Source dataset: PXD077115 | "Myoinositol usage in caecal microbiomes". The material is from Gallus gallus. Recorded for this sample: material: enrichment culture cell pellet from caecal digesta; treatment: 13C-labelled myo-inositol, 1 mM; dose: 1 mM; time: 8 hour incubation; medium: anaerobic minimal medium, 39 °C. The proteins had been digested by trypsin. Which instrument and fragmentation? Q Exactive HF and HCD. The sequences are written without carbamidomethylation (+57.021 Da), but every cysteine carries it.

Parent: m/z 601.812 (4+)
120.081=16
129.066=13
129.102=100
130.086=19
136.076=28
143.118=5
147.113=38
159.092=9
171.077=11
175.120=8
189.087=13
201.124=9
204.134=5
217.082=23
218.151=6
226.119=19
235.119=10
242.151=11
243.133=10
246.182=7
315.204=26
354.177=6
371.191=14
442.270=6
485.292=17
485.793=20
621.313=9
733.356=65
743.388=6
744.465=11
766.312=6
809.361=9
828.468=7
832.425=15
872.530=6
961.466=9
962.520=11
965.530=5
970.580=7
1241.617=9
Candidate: IKPHLMSQDLPEDWDKQPVK
Probability correct: 60%
Competing matches: none of these [40%]
Fragment annotation:
129.102: y1-H2O
130.086: y1-NH3
147.113: y1
159.092: W immonium
246.182: y2
621.313: y10++
1241.617: y10